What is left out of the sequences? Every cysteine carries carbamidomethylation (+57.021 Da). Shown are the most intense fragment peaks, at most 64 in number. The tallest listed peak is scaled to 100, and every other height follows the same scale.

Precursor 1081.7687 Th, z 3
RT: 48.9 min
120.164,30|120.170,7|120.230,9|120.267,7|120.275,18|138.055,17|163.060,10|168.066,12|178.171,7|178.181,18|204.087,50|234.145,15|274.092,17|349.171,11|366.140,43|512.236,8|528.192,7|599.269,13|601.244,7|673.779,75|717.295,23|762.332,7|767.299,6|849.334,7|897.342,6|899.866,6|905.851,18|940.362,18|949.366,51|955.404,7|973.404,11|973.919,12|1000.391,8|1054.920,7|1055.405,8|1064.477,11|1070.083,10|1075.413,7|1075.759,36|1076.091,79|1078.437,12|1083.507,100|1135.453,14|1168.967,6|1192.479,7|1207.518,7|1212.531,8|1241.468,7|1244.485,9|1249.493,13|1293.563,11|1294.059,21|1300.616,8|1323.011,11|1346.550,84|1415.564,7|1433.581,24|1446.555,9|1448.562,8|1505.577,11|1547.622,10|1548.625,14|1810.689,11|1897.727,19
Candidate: GYGHGQGSYSSYSN(+0.98)SYNSPGGGGGSDYSYDSK
Confidence: 80%
Other contenders: GYGHGQ(+0.98)GSYSSYSNSYNSPGGGGGSDYSYDSK (10%)
The site of the modification is ambiguous.
Protein match: Interleukin enhancer-binding factor 3 (Ilf3, Q9Z1X4) | Residues: 777-808 | Precursor neutral mass: 3242.284 Da
Matched peaks for the first candidate:
234.145 y2
349.171 y3
512.236 y4
599.269 y5
673.779 y14^2
717.295 y15^2
762.332 y6
767.299 b15^2
897.342 b17-17^2
905.851 b17^2
940.362 b18-18^2
949.366 b18^2
1000.391 y20^2
1054.920 b21^2
1075.759 precursor-18^3
1076.091 precursor-17^3
1078.437 y10
1135.453 y11
1168.967 y23^2
1192.479 y12
1241.468 b26^2
1244.485 b12
1249.493 y13
1323.011 b27^2
1346.550 y14
1415.564 y15-18
1433.581 y15
1446.555 b14
1505.577 b30^2
1547.622 y16
1548.625 y16 isotope
1810.689 b17
1897.727 b18

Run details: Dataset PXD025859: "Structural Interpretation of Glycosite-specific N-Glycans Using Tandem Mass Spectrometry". Experimental condition: organism: Mus musculus; material: brain; treatment: hexosaminidase. The proteins were cleaved with trypsin. Fragmentation was carried out by HCD, with Orbitrap Fusion Lumos as the instrument.